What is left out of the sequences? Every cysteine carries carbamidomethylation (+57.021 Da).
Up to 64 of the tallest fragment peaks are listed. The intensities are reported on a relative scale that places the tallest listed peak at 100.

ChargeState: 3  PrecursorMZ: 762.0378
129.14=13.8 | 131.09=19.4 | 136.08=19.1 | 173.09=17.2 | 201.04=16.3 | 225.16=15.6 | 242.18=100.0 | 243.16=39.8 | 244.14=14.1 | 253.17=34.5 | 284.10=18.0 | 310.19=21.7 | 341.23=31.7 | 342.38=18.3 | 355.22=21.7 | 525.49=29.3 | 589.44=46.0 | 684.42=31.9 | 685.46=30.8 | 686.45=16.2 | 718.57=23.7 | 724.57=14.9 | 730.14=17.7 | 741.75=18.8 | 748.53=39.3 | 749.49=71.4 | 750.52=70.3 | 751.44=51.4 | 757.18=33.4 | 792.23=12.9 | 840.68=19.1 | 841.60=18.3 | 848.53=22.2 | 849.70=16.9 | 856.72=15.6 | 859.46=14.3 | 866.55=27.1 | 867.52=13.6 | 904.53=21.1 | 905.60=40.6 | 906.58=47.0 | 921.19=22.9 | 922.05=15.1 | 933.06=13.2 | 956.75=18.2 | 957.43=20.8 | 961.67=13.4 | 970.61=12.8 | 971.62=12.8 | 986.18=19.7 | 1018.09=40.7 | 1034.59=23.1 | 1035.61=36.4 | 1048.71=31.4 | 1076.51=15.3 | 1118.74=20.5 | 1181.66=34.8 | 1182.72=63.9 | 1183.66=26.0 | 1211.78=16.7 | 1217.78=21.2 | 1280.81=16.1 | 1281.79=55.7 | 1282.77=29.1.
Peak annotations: y1-H2O at 129.14 | immonium Y at 136.08 | a2 at 173.09 | b2 at 201.04 | y2 at 310.19 | b4-H2O at 355.22 | y4 at 525.49 | b11++ at 589.44 | b7-H2O at 684.42 | y13++ at 792.23 | y7-H2O at 848.53 | y14++ at 856.72 | y7 at 866.55 | y7 iso1 at 867.52 | y15++ at 921.19 | y16++ at 956.75 | y8-H2O at 961.67 | b10 at 1048.71
Top hit: EATAAEEAM(ox)KEQIDLISQYK (confident)
PTMs: oxidation on M9
Calculated mass: 2283.0940 Da
Bonds covered: 10 of 19
Organism: Toxoplasma gondii
Observed mass: 2283.092 Da
Residues the ladder does not order: E1-A2, T3-A4, A8-K10, Q12-I13, D14-I16, S17-Q18, Y19-K20

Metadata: Taxonomy: Toxoplasma gondii. The protein sample was treated with trypsin for digestion. The mass spectrometer was Orbitrap Eclipse. Fragment masses are of low resolution, good to about 0.5 m/z.